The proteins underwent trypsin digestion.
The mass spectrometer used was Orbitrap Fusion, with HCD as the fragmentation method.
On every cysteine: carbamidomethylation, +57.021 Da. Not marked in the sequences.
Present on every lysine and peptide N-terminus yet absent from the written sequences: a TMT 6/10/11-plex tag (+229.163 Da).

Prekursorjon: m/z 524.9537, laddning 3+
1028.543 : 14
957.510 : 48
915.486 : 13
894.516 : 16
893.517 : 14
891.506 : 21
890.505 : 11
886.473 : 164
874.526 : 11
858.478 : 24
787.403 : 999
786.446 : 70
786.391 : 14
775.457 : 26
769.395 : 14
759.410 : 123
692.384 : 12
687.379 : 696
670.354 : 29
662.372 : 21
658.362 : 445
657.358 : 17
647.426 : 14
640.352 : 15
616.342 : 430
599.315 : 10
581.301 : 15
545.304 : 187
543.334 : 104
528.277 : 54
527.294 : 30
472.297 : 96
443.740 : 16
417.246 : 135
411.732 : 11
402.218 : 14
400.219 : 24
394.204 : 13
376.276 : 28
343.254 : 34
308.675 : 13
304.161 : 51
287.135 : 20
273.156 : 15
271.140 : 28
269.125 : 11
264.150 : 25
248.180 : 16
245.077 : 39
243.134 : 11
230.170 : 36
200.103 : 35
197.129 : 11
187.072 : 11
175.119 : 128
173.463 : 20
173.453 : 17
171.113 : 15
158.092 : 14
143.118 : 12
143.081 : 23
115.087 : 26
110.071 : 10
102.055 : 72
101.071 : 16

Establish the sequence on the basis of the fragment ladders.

The precursor is at m/z 524.9537, its charge is 3+, and its neutral mass is 1571.839 Da.

y ions in order from the C-terminus, measured from water plus a proton (19.018):
y1 175.119: +156.101 = R
y2 304.161: +129.042 = E
y3 417.246: +113.085 = L/I
y4 545.304: +128.058 = Q
y5 616.342: +71.038 = A
y6 687.379: +71.037 = A
y7 786.446: +99.067 = V
y8 915.486: +129.040 = E
Last y -> MH+ (whole peptide): 657.36 = a stretch that the mass alone does not identify

The b series is read from the N-terminus and starts from a proton (1.007):
b1 343.254: +342.247 = L/I with the terminal +229.16
b2 472.297: +129.043 = E
b3 543.334: +71.037 = A
b4 658.362: +115.028 = D
b5 787.403: +129.041 = E
b6 886.473: +99.070 = V
b7 957.510: +71.037 = A
b8 1028.543: +71.033 = A

Record: peptide LEADEVAAQLER, matched; mass 1571.836 Da, calculated. The steps do not tell L from I, so the letters chosen there are not shown by the ladders.

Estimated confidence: very high, 99%
Interpreted peaks:
m/z 101.07: imm Q
m/z 102.06: imm E
m/z 115.09: internal AA-28
m/z 143.08: internal AA
m/z 143.12: internal VA-28
m/z 158.09: y1-17
m/z 171.11: internal VA
m/z 175.12: y1
m/z 187.07: internal AD
m/z 200.10: internal AQ
m/z 230.17: intact tag
m/z 243.13: internal LE
m/z 245.08: internal DE
m/z 264.15: y4-18^2+
m/z 271.14: internal AAQ
m/z 273.16: y4^2+
m/z 287.14: y2-17
m/z 304.16: y2
m/z 308.68: y5^2+
m/z 343.25: b1
m/z 400.22: y3-17
m/z 417.25: y3
m/z 472.30: b2
m/z 527.29: y4-18
m/z 528.28: y4-17
m/z 543.33: b3
m/z 545.30: y4
m/z 599.32: y5-17
m/z 616.34: y5
m/z 640.35: b4-18
m/z 658.36: b4
m/z 670.35: y6-17
m/z 687.38: y6
m/z 759.41: a5
m/z 769.40: b5-18
m/z 786.45: y7
m/z 787.40: b5
m/z 858.48: a6
m/z 886.47: b6
m/z 915.49: y8
m/z 957.51: b7
m/z 1028.54: b8